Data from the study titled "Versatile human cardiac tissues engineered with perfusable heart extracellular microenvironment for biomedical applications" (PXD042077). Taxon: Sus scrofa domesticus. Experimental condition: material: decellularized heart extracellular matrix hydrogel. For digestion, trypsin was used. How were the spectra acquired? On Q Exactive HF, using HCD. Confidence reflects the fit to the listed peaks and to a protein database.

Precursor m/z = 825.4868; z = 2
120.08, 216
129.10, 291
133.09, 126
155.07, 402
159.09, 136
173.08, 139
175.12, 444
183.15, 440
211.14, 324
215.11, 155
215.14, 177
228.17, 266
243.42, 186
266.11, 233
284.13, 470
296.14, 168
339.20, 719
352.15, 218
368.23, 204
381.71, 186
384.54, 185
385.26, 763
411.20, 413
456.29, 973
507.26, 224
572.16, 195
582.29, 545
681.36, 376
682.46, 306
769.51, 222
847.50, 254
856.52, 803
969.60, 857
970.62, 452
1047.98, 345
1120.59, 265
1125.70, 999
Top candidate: (+27.99)-ASPLQGVLSSLLAPLR (75%); else AS(+27.99)PLQGVLSSLLAPLR (15%)
Measured neutral mass: 1648.959 Da
Peak annotations for the leading candidate:
120.08, 216 (?)
129.10, 291 (?)
133.09, 126 (?)
155.07, 402 (?)
159.09, 136 (?)
173.08, 139 (?)
175.12, 444 (y1)
183.15, 440 (internal-PL-CO)
211.14, 324 (internal-PL)
215.11, 155 (?)
215.14, 177 (?)
228.17, 266 (?)
243.42, 186 (?)
266.11, 233 (b3-H2O)
284.13, 470 (b3)
296.14, 168 (?)
339.20, 719 (internal-PLQ)
352.15, 218 (?)
368.23, 204 (y3-NH3)
381.71, 186 (?)
384.54, 185 (?)
385.26, 763 (y3)
411.20, 413 (?)
456.29, 973 (y4)
507.26, 224 (b5-H2O)
572.16, 195 (?)
582.29, 545 (b6)
681.36, 376 (b7)
682.46, 306 (y6)
769.51, 222 (y7)
847.50, 254 (?)
856.52, 803 (y8)
969.60, 857 (y9)
970.62, 452 (?)
1047.98, 345 (?)
1120.59, 265 (?)
1125.70, 999 (y11)